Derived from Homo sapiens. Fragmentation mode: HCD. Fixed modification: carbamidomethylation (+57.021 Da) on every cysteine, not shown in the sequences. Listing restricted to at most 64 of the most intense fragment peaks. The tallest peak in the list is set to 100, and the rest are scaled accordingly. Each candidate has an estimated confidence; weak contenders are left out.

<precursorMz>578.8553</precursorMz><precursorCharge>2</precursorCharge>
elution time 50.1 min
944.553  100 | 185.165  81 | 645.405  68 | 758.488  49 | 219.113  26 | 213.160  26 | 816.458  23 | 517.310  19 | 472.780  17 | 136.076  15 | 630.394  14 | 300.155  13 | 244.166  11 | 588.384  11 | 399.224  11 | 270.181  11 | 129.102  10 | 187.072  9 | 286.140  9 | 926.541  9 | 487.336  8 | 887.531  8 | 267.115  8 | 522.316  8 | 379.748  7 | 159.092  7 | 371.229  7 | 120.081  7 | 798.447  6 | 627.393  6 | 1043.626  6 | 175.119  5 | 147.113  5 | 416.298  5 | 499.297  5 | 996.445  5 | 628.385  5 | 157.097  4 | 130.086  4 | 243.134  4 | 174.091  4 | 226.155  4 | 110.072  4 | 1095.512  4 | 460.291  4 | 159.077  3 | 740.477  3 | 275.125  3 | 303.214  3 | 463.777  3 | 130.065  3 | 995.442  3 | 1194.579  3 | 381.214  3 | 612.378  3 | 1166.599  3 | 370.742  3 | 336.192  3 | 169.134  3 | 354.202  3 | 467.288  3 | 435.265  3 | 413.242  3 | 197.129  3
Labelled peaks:
y1: 147.113
y2: 303.214
y3: 416.298
y4: 487.336
y5: 588.384
y6: 645.405
y7: 758.488
y7++: 379.748
y8: 887.531
y9: 944.553
y9++: 472.780
y10: 1043.626
y10++: 522.316
b2: 213.160
b3: 270.181
b4: 399.224
y1-H2O: 129.102
y1-NH3: 130.086
y6-H2O: 627.393
y7-H2O: 740.477
y7-H2O++: 370.742
y8-H2O++: 435.265
y9-H2O: 926.541
y9-H2O++: 463.777
b4-H2O: 381.214
a2: 185.165
a4: 371.229
internal-VG: 157.097
internal-GT: 159.077
internal-GE: 187.072
internal-EL: 243.134
internal-VGE: 286.140
internal-GEL: 300.155
What it could be:
1. LVGELGTALRK, 99%
PTMs: none
Calculated monoisotopic mass: 1155.6976 Da
Matched intensity: 71%
Protein: Tissue alpha-L-fucosidase (FUCA1, P04066)
Species: Homo sapiens
Measured neutral mass: 1155.696 Da